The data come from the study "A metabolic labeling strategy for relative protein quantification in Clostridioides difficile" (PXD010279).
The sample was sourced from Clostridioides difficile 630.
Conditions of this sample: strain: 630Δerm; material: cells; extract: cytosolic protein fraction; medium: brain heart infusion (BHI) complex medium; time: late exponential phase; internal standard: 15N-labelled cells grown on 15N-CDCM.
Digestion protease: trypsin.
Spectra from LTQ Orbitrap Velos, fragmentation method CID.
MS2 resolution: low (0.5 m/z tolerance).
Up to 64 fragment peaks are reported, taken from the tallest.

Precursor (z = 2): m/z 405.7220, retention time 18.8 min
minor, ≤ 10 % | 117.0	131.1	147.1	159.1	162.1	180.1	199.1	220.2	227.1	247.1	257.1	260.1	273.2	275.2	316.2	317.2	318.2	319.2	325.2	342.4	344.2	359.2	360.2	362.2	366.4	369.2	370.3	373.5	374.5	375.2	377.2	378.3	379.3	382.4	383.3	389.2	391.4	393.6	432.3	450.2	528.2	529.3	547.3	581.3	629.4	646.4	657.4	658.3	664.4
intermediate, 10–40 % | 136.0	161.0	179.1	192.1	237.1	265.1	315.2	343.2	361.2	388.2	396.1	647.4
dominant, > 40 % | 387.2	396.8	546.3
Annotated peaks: 396.8 precursor-H2O^2; 546.3 y5; 265.1 b2; 647.4 y6; 237.1 a2; 343.2 y3-H2O; 361.2 y3; 315.2 y6-H2O^2; 646.4 b6-H2O; 247.1 b2-H2O; 547.3 y5 13C; 147.1 y1; 379.3 b3; 629.4 y6-H2O; 260.1 y2; 664.4 b6; 450.2 b4
Peptide candidates:
1. YTNATIK (0.99)
PTMs: none
Chemical formula: C36H59N9O12
Intensity explained: 53%
Bond coverage: 6 of 6
Measured neutral mass: 809.429 Da